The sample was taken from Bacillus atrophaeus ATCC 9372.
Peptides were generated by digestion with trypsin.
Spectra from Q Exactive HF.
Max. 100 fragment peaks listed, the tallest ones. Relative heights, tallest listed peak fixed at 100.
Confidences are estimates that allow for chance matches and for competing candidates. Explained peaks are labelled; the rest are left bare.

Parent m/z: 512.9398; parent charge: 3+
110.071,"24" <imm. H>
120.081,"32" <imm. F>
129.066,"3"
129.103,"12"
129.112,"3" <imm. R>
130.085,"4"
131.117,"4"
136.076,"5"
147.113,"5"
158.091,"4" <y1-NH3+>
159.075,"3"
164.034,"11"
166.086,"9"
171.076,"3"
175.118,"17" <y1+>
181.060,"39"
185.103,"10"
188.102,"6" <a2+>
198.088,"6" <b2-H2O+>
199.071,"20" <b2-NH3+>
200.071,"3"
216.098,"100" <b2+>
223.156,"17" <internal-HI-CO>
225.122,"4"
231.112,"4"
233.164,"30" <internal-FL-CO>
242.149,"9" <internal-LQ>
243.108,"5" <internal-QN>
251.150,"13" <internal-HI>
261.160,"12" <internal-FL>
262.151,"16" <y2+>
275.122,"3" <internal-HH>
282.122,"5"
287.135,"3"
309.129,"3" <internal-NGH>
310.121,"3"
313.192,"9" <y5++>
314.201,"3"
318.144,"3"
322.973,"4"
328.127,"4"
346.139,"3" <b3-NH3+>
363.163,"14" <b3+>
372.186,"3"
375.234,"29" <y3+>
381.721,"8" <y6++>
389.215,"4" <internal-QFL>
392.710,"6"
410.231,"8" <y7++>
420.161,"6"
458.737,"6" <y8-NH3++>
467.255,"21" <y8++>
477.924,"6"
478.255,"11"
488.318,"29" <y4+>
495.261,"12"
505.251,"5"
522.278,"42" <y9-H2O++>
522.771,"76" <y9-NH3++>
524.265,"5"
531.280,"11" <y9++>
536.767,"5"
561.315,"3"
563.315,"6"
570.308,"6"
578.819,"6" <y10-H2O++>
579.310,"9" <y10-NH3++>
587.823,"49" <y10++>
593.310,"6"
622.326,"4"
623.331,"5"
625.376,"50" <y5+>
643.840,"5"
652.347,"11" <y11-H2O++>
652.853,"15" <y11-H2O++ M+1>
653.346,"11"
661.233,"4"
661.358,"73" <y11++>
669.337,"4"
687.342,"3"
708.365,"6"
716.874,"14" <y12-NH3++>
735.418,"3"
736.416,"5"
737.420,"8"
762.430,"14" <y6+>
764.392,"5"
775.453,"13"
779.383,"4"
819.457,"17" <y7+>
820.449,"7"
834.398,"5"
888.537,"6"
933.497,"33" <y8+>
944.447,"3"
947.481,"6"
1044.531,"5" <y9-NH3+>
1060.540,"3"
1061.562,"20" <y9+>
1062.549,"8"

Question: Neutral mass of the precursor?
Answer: The expression (m/z − 1.00728) × 3 evaluates to 1535.798 Da.

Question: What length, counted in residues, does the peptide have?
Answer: 13 amino acid residues.

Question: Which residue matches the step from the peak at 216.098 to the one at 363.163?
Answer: Peak-to-peak difference 147.065; matches phenylalanine (F), residue mass 147.068.

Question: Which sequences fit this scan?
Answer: SQFLQNGHHILSR
Conf.: confident
Other candidates: -

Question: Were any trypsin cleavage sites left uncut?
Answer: Zero missed sites.